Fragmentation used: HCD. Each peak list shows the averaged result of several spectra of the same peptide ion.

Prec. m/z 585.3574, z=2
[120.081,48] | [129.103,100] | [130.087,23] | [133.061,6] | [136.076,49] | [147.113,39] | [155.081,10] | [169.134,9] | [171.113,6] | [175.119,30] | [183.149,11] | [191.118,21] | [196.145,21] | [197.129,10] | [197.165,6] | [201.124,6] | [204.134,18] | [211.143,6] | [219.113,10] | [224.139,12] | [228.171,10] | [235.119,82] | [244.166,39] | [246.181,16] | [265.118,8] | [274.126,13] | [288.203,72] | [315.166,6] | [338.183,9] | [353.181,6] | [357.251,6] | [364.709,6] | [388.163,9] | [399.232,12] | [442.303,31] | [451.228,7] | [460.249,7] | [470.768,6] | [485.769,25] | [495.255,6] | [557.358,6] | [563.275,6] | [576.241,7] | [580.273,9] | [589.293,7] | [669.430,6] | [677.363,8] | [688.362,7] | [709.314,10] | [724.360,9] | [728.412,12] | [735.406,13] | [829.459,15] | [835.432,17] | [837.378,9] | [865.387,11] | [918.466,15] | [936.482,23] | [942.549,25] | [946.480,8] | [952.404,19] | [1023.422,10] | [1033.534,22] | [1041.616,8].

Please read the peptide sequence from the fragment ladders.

Precursor m/z = 585.3574, charge = 2+, neutral mass = 1168.700 Da.

With water plus a proton (19.018) as the starting point, the y ladder from the C-terminus reads:
y1 147.113: +128.095 = K
y2 246.181: +99.068 = V
y4 442.303: +196.122 = possibly P + V (order not shown)
y6 669.430: +227.127 = possibly A + R, or L/I + N, or Q + V (order not shown)
y? 829.459: +160.029 = possibly C + G (order not shown)
y? 942.549: +113.090 = L/I
y? 1041.616: +99.067 = V
Gap from the last y ion to MH+: 128.09 = K

b fragments, read from the N-terminus, starting with one proton (1.007):
b2 228.171: +227.164 = possibly K + V (order not shown)
b? 728.412: +500.241 = an unassigned stretch

Putting the steps together: KVL[160.029][227.127][196.122]VK. This is not a full sequence. Leu and Ile weigh the same, so both are written L.

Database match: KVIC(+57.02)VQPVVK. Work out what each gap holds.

C(+57.02) weighs 160.031, for the gap of 160.029.
VQ weighs 227.127, for the gap of 227.127.
PV weighs 196.121, for the gap of 196.122.
The peptide's calculated mass is 1168.700 Da.

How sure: 0.99
Marked peaks: y1-H2O = 129.10, y1-NH3 = 130.09, y1 = 147.11, b2-NH3 = 211.14, b2 = 228.17, y2 = 246.18, b6^2 = 364.71, y4 = 442.30, y6 = 669.43, b6 = 728.41, y7 = 829.46, y8 = 942.55, y9 = 1041.62